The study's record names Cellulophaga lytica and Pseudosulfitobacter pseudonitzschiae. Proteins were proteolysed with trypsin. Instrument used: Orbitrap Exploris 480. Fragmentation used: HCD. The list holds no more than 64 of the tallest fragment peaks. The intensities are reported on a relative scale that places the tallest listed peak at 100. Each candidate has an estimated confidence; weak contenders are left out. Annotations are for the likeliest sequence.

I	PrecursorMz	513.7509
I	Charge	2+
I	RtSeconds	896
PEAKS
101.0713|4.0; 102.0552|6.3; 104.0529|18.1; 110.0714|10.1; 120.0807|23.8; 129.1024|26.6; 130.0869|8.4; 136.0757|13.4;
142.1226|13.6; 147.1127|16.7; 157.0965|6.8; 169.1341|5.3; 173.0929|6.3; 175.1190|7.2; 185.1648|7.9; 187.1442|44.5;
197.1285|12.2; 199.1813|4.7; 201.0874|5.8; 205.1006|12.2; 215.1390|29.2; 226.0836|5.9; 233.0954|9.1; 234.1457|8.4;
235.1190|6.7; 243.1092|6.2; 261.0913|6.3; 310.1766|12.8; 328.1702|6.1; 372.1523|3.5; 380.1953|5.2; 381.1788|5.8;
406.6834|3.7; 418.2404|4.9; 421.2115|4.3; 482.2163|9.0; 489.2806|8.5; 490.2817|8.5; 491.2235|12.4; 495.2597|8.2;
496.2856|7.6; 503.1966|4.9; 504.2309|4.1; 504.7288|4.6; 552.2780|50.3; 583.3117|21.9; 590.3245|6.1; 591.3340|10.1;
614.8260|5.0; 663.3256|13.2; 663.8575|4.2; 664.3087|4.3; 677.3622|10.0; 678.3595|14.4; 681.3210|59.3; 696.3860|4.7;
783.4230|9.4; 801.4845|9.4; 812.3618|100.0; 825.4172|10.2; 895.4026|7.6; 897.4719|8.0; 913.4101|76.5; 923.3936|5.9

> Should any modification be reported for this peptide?
No.

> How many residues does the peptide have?
Its length is 9 residues.

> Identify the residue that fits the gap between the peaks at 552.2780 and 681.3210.
The two peaks differ by 129.0430; this matches glutamate (E), residue mass 129.0426.

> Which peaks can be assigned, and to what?
147.1127 y1 +K
310.1766 y2 +Y
495.2597 y4 +GQ
552.2780 y5 +G
681.3210 y6 +E
812.3618 y7 +M
406.6834 y7^2
913.4101 y8 +T
215.1390 b2 +IT
129.1024 y1-H2O
130.0869 y1-NH3
421.2115 y3-NH3
895.4026 y8-H2O
197.1285 b2-H2O
328.1702 b3-H2O
187.1442 a2
205.1006 TM-CO internal
233.0954 TM internal
243.1092 GGQ internal
261.0913 ME internal
372.1523 EGGQ internal
101.0713 immonium Q
102.0552 immonium E
104.0529 immonium M
136.0757 immonium Y

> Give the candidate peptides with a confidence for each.
ITMEGGQYK, probability 0.99

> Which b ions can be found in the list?
b2.